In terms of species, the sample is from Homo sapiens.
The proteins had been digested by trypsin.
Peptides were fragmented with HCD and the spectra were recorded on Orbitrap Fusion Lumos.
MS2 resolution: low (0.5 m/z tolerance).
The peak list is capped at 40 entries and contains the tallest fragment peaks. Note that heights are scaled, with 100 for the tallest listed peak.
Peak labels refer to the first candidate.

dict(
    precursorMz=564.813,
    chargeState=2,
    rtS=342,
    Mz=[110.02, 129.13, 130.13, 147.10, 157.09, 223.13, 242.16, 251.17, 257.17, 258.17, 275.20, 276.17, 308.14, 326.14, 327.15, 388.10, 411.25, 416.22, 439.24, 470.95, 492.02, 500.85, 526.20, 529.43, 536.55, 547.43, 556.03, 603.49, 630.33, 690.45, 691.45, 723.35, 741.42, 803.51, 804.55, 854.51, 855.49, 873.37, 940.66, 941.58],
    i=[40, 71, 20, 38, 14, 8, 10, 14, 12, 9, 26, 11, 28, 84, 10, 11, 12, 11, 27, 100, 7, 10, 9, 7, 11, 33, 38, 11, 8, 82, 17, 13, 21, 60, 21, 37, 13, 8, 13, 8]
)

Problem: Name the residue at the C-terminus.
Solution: Lysine, symbol K.

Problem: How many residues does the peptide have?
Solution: Peptide length = 10 residues.

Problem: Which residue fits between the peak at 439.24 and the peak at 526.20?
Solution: The spacing comes out at 86.96. That corresponds to serine (S), residue mass 87.03.

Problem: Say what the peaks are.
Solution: 147.10 [y1 +K], 275.20 [y2 +K], 603.49 [y5 +SQI], 690.45 [y6 +S], 803.51 [y7 +I], 940.66 [y8 +H], 470.95 [y8 2+], 536.55 [y9 2+ +M], 326.14 [b3 +GMH], 439.24 [b4 +I], 526.20 [b5 +S], 741.42 [b7 +SQ], 854.51 [b8 +I], 492.02 [b9 2+ +K], 129.13 [y1-H2O], 257.17 [y2-H2O], 308.14 [b3-H2O], 723.35 [b7-H2O], 411.25 [a4], 556.03 [p-H2O 2+], 110.02 [Imm-H], 691.45 [y6 13C], 804.55 [y7 13C], 855.49 [b8 13C], 941.58 [y8 13C]

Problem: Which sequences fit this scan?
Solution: GMHISSQIKK
Probability: 0.99
Lower-ranked matches: none found

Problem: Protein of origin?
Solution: Titin (TTN, Q8WZ42), residues 784 to 793.

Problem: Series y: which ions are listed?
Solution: y1, y2, y5, y6, y7, y8 and y9.

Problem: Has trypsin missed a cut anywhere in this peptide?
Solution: 1, after K9.